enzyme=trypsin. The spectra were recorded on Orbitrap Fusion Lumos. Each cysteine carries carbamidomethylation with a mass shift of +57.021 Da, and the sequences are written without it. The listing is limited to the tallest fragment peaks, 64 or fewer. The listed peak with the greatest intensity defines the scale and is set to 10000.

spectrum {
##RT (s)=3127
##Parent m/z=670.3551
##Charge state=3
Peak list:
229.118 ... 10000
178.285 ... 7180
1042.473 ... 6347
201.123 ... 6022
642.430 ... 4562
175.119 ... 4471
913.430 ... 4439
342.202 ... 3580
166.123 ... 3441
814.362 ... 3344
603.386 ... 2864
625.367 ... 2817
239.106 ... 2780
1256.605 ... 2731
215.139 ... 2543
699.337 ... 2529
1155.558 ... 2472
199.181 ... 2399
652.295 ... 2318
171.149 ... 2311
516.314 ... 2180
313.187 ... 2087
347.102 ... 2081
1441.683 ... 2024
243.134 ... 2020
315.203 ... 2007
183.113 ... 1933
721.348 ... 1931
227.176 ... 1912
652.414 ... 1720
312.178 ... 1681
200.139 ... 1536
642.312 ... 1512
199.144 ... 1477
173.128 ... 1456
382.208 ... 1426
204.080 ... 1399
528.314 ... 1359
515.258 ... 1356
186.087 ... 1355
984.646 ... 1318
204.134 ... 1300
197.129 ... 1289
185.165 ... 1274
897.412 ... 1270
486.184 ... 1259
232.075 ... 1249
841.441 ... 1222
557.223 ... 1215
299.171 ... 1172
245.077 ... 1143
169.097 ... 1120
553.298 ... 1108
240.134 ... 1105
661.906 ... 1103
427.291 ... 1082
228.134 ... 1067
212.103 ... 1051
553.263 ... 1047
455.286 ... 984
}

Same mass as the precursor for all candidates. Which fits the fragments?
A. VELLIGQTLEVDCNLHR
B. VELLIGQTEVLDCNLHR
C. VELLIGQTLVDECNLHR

A, that is, VELLIGQTLEVDCNLHR. Ion types: b and y; matched: 13 for A, 11 for B and 11 for C.

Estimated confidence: 99%
Ions assigned: b2 229.118, y8 1042.473, a2 201.123, y1 175.119, y7 913.430, b3 342.202, y6 814.362, y10 1256.605, y5 699.337, y9 1155.558, y12 1441.683, y12^2 721.348, y2 312.178, int. IGQ 299.171, a4 427.291, b4 455.286